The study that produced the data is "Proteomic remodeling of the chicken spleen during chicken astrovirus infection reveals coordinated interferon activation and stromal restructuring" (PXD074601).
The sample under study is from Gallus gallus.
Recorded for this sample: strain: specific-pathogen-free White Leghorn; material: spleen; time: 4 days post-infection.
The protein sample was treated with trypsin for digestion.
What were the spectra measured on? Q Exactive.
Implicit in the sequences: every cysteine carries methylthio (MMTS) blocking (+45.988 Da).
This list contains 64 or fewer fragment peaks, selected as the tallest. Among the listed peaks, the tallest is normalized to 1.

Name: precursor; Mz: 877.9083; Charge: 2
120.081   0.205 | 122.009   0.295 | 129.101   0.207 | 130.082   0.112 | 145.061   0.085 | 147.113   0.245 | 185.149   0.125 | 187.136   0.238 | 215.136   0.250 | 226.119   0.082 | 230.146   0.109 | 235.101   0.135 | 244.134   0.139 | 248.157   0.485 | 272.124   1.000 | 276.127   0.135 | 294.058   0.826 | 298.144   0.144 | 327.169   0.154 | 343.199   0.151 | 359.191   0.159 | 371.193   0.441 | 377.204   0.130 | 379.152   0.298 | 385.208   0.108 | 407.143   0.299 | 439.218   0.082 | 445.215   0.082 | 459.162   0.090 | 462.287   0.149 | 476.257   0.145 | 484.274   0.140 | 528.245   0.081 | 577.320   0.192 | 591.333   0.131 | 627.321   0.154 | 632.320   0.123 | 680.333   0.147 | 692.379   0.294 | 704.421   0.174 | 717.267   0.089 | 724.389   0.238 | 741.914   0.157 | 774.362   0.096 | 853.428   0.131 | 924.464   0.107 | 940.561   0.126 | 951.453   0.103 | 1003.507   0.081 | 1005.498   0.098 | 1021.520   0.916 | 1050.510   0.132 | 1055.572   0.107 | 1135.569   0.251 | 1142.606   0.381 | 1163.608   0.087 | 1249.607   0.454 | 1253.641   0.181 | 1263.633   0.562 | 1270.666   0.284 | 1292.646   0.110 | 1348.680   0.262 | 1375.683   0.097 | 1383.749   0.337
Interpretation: SGCIVNNPAEFTVETK (0.99)
Theoretical neutral mass: 1753.8015 Da
Intensity explained: 38%
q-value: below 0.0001
Order not shown by the fragments: S1-G2, T12-V13
Peak identities:
120.081   0.205 [imm(F)] | 122.009   0.295 [?] | 129.101   0.207 [y1-18] | 130.082   0.112 [?] | 145.061   0.085 [b2] | 147.113   0.245 [y1] | 185.149   0.125 [?] | 187.136   0.238 [?] | 215.136   0.250 [?] | 226.119   0.082 [?] | 230.146   0.109 [?] | 235.101   0.135 [?] | 244.134   0.139 [?] | 248.157   0.485 [y2] | 272.124   1.000 [?] | 276.127   0.135 [?] | 294.058   0.826 [b3] | 298.144   0.144 [?] | 327.169   0.154 [?] | 343.199   0.151 [?] | 359.191   0.159 [y3-18] | 371.193   0.441 [?] | 377.204   0.130 [y3] | 379.152   0.298 [?] | 385.208   0.108 [?] | 407.143   0.299 [b4] | 439.218   0.082 [?] | 445.215   0.082 [?] | 459.162   0.090 [?] | 462.287   0.149 [?] | 476.257   0.145 [?] | 484.274   0.140 [?] | 528.245   0.081 [?] | 577.320   0.192 [y5] | 591.333   0.131 [?] | 627.321   0.154 [?] | 632.320   0.123 [?] | 680.333   0.147 [?] | 692.379   0.294 [?] | 704.421   0.174 [?] | 717.267   0.089 [b7-17] | 724.389   0.238 [y6] | 741.914   0.157 [?] | 774.362   0.096 [?] | 853.428   0.131 [y7] | 924.464   0.107 [y8] | 940.561   0.126 [?] | 951.453   0.103 [?] | 1003.507   0.081 [y9-18] | 1005.498   0.098 [?] | 1021.520   0.916 [y9] | 1050.510   0.132 [?] | 1055.572   0.107 [?] | 1135.569   0.251 [y10] | 1142.606   0.381 [?] | 1163.608   0.087 [?] | 1249.607   0.454 [y11] | 1253.641   0.181 [?] | 1263.633   0.562 [?] | 1270.666   0.284 [?] | 1292.646   0.110 [?] | 1348.680   0.262 [y12] | 1375.683   0.097 [?] | 1383.749   0.337 [?]